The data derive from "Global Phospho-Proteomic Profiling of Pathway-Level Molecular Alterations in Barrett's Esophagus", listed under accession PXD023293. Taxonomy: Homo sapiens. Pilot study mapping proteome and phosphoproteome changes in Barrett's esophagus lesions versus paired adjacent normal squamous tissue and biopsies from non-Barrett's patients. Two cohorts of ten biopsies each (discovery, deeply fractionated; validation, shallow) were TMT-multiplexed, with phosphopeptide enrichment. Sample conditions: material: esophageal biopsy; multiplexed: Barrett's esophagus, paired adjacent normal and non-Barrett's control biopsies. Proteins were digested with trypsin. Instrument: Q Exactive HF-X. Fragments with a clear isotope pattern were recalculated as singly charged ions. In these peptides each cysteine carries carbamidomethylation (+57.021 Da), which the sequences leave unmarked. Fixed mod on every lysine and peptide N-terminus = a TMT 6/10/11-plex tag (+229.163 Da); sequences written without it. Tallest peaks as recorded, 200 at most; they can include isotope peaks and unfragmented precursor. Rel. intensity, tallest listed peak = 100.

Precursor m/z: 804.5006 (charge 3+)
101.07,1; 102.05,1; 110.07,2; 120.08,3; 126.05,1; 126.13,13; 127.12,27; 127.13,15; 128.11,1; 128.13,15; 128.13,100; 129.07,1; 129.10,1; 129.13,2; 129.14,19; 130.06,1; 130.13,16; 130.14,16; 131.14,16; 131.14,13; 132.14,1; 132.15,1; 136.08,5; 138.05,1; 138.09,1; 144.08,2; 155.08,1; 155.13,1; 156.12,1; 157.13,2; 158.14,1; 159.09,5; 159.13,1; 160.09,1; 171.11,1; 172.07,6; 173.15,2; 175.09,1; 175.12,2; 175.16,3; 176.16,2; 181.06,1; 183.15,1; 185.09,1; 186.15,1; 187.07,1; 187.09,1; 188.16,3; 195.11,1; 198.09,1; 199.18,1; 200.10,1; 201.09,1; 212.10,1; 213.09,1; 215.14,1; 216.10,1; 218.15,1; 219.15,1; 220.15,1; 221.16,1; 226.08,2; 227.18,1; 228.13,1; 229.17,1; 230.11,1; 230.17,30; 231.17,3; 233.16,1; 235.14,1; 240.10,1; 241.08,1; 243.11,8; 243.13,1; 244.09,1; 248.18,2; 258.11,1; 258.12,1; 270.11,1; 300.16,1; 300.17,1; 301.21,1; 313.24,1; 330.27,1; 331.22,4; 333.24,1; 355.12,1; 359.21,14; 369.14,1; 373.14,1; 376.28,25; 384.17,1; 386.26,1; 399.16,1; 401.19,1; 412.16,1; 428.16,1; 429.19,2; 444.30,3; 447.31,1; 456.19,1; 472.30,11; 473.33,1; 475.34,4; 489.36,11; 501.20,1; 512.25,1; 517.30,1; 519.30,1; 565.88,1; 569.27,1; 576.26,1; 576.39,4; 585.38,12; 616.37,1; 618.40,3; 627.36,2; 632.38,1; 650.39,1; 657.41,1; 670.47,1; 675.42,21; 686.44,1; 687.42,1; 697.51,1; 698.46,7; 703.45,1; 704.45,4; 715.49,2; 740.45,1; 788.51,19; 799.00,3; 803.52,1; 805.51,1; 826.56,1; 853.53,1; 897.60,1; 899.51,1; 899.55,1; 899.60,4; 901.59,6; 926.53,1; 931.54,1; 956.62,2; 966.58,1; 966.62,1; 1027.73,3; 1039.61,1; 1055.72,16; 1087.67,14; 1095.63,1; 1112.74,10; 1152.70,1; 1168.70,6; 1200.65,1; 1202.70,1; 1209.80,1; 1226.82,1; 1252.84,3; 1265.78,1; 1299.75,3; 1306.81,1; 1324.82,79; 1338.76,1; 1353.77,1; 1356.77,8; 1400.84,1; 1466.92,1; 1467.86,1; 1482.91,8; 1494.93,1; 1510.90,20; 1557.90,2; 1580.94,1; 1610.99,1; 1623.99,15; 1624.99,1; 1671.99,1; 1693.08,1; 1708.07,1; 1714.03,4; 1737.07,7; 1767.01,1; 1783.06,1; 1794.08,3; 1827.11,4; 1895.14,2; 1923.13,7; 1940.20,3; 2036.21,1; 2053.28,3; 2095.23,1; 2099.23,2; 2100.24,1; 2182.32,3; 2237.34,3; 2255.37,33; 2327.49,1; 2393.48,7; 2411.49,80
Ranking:
* EILLKGPDWILGEIK: 0.99
Modified residues: only the fixed ones
Theoretical neutral mass: 2410.4808 Da
Precursor error: -0.3 ppm
Intensity explained: 79%
Bonds covered: 14 of 14
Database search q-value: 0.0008
Protein: NADH dehydrogenase [ubiquinone] flavoprotein 1, mitochondrial (NDUFV1, P49821)
Residues: 67-81
Organism: Homo sapiens
Order not fixed by the main ion series: none
Peak assignments: 376.28 (y1), 489.36 (y2), 618.40 (y3), 675.42 (y4), 788.51 (y5), 901.59 (y6), 1087.67 (y7), 1202.70 (y8), 1299.75 (y9), 1356.77 (y10), 1714.03 (y11), 1827.11 (y12), 1940.20 (y13), 2053.28 (y14), 359.21 (b1), 472.30 (b2), 585.38 (b3), 698.46 (b4), 1055.72 (b5), 1112.74 (b6), 1209.80 (b7), 1324.82 (b8), 1510.90 (b9), 1623.99 (b10), 1737.07 (b11), 1794.08 (b12), 1923.13 (b13), 2036.21 (b14), 657.41 (y4-18), 1338.76 (y10-18), 1306.81 (b8-18), 331.22 (a1), 444.30 (a2), 670.47 (a4), 1027.73 (a5), 1482.91 (a9), 1895.14 (a13), 2411.49 (prec), 155.08 (internal-GP), 171.11 (internal-LG), 185.09 (internal-PD-28), 187.07 (internal-GE), 199.18 (internal-IL-28), 213.09 (internal-PD), 215.14 (internal-EI-28), 227.18 (internal-IL), 243.13 (internal-EI), 270.11 (internal-GPD), 300.16 (internal-LGE), 300.17 (internal-WI), 399.16 (internal-PDW), 456.19 (internal-GPDW), 512.25 (internal-PDWI), 627.36 (internal-KGPD), 697.51 (internal-ILLK), 102.05 (imm. E), 159.09 (imm. W), 230.17 (whole tag), 126.13 (reporter ion), 127.12 (reporter ion), 127.13 (reporter ion), 128.13 (reporter ion), 128.13 (reporter ion), 129.13 (reporter ion), 129.14 (reporter ion), 130.13 (reporter ion), 130.14 (reporter ion), 131.14 (reporter ion), 131.14 (reporter ion), 132.14 (reporter ion M+1), 132.15 (reporter ion M+1), 160.09 (imm. W M+1), 231.17 (whole tag M+1), 1624.99 (b10 M+1)